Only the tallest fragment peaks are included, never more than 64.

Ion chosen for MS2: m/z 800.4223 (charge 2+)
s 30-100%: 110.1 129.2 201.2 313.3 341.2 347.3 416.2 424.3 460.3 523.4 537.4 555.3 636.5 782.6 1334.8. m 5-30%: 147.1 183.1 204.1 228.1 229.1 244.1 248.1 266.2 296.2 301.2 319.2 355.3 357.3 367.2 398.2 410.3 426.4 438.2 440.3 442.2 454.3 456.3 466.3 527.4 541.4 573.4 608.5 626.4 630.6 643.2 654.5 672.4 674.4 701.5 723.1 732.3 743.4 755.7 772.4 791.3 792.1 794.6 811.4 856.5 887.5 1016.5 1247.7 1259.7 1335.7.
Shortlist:
1. HKSYEVLAIEEGPK (0.99)
Modified residues: none; Calculated mass: 1598.8304 Da; Bonds covered: 8 of 13; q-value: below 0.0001; From protein: Uncharacterized protein (TGME49_308860, A0A125YYN9); Organism: Toxoplasma gondii; Measured neutral mass: 1598.830 Da; Residues whose order the peaks leave open: H1-K2, Y4-V6, I9-E11
Annotation: y1 = 147.1, y2 = 244.1, y3 = 301.2, y6 = 672.4, y7 = 743.4, y8 = 856.5, y11 = 1247.7, y12 = 1334.8, b2 = 266.2, y1-18 = 129.2, y5-18 = 541.4, b2-18 = 248.1, precursor-18^2 = 791.3, y12 M+1 = 1335.7

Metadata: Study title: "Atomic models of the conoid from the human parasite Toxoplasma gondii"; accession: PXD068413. Sample from Toxoplasma gondii. Protein cleavage by trypsin. Spectrometer: Orbitrap Eclipse. Low-resolution MS/MS; allow 0.5 m/z on fragment masses.